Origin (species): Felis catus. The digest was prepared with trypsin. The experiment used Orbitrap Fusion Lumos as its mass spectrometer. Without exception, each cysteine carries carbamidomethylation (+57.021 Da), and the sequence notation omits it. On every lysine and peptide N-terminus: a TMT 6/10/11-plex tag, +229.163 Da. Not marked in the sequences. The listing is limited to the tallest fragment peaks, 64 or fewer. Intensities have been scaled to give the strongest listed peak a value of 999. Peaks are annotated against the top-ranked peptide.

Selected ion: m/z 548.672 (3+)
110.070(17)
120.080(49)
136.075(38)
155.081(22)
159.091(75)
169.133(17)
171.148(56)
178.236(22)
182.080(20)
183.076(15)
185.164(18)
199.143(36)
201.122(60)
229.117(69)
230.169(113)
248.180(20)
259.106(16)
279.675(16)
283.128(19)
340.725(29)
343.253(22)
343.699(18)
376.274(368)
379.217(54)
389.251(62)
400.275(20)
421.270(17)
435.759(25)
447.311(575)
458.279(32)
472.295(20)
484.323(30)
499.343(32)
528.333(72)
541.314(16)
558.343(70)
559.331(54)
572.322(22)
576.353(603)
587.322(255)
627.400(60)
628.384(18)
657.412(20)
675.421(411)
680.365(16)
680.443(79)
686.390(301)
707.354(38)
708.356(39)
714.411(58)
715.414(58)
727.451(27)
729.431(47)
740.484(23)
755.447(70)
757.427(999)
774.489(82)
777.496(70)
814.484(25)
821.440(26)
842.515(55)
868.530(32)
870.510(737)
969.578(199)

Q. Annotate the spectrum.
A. 376.274 (y1+ +K), 447.311 (y2+ +A), 576.353 (y3+ +E), 675.421 (y4+ +V), 774.489 (y5+ +V), 343.253 (b1+ +L), 472.295 (b2+ +E), 587.322 (b3+ +D), 686.390 (b4+ +V), 757.427 (b5+ +A), 870.510 (b6+ +L), 969.578 (b7+ +V), 558.343 (y3-H2O+), 279.675 (y3-H2O++), 657.412 (y4-H2O+), 559.331 (a3+), 729.431 (a5+), 842.515 (a6+), 171.148 (int. VV-CO), 199.143 (int. VV), 201.122 (int. VE-CO), 229.117 (int. VE), 230.169 (whole tag)

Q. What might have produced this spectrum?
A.
  LEDVALVVEAK, 99%

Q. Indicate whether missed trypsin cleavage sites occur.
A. The peptide contains none.